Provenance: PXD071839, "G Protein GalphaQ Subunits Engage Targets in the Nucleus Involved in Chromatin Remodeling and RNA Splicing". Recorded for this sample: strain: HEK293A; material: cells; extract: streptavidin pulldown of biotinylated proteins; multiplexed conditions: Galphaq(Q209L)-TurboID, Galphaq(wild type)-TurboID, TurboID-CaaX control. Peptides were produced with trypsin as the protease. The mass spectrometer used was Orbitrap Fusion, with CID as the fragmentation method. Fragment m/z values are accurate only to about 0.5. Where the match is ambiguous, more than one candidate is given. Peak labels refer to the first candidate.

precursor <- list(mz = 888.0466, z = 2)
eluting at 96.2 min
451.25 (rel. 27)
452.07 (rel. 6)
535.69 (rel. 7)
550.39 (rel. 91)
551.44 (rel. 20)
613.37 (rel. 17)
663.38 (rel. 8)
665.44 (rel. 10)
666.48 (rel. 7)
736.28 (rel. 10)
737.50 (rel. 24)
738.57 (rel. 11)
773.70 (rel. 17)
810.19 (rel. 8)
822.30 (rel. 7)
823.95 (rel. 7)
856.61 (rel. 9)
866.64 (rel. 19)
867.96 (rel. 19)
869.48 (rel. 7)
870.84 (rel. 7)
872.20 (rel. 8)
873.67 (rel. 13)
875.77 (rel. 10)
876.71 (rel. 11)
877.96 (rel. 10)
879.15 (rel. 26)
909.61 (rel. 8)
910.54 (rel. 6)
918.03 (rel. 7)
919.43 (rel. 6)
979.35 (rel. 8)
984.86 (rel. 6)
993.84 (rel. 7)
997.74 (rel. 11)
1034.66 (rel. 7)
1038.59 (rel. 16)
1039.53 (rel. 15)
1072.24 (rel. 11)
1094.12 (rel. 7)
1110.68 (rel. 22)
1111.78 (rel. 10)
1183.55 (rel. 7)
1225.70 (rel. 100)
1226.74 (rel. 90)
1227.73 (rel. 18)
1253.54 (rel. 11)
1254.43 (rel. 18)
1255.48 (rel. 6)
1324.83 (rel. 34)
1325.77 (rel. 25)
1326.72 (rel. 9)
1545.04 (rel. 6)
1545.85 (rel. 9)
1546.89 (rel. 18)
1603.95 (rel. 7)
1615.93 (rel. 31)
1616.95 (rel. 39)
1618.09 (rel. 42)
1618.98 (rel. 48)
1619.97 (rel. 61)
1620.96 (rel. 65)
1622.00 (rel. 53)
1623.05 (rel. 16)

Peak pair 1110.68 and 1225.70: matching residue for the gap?
The step is 115.02; aspartate (D) has residue mass 115.03 and matches it.

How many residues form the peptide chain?
7 amino acid residues.

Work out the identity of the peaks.
y1 at 451.25, y2 at 550.39, y3 at 665.44, y5 at 909.61, y6 at 1038.59, b1 at 737.50, b2 at 866.64, b3 at 997.74, b4 at 1110.68, b5 at 1225.70, b5 2+ at 613.37, b6 at 1324.83, precursor-H2O 2+ at 879.15, y1 isotope at 452.07, y2 isotope at 551.44, b1 isotope at 738.57, y5 isotope at 910.54, b4 isotope at 1111.78, b5 isotope at 1226.74, b6 isotope at 1325.77

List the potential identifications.
* [+304.2071]-K[+304.2071]EMLDVK[+304.2071] (99%)

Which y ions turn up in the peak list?
y1, y2, y3, y5 and y6.

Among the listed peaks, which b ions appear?
b1, b2, b3, b4, b5 and b6.